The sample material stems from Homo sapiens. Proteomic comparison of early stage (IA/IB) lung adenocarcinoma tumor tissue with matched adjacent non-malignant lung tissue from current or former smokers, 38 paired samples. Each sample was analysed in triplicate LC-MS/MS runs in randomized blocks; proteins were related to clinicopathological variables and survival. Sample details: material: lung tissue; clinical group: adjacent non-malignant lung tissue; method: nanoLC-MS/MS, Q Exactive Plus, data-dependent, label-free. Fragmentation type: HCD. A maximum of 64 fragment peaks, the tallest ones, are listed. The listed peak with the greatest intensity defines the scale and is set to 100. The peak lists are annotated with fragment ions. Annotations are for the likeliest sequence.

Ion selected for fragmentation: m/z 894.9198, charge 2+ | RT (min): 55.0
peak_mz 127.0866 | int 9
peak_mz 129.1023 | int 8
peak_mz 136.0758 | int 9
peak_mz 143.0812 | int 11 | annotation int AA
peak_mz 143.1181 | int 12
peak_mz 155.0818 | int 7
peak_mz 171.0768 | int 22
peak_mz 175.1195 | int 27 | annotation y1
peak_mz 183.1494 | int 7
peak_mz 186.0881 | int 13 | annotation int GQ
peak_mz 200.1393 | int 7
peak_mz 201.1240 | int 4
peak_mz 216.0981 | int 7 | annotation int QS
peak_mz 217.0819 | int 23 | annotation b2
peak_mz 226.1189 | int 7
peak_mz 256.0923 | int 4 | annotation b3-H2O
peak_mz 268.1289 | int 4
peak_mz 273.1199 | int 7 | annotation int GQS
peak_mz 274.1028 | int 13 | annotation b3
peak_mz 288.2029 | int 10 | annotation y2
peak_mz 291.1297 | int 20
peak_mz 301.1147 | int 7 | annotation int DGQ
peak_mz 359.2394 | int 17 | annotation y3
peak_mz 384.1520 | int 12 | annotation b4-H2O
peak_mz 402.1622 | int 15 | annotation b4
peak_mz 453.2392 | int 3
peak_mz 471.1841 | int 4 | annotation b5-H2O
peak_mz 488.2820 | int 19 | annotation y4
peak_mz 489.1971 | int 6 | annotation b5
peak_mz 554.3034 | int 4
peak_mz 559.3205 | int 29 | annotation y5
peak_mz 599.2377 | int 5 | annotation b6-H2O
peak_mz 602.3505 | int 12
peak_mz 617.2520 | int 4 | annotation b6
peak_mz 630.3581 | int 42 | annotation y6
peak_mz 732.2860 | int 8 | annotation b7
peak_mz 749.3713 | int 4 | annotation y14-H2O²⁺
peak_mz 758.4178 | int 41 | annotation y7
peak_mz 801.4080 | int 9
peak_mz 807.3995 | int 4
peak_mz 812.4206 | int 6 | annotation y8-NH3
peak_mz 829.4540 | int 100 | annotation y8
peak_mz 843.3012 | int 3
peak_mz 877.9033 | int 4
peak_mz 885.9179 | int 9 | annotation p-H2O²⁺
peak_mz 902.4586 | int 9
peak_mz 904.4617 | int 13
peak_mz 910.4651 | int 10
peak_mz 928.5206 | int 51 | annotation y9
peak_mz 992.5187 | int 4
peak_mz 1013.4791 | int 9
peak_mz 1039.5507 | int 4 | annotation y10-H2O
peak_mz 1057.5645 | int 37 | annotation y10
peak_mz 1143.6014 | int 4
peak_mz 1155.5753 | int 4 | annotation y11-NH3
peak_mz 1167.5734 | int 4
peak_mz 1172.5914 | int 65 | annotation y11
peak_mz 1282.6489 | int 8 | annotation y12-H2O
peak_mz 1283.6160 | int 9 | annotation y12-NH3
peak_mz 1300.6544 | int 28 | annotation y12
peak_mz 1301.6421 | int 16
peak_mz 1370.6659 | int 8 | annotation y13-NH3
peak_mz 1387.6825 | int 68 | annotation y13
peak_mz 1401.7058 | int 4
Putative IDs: {"TDGQSQDEVAQAAEALR": "very strong"}
Formula: C71H117N23O31 | Monoisotopic mass: 1787.8286 Da | Mass error: -2.0 ppm | Protein: Collagen alpha-6(VI) chain (COL6A6, A6NMZ7) | Protein positions: 1110-1126 | Organism: Homo sapiens | Measured neutral mass: 1787.825 Da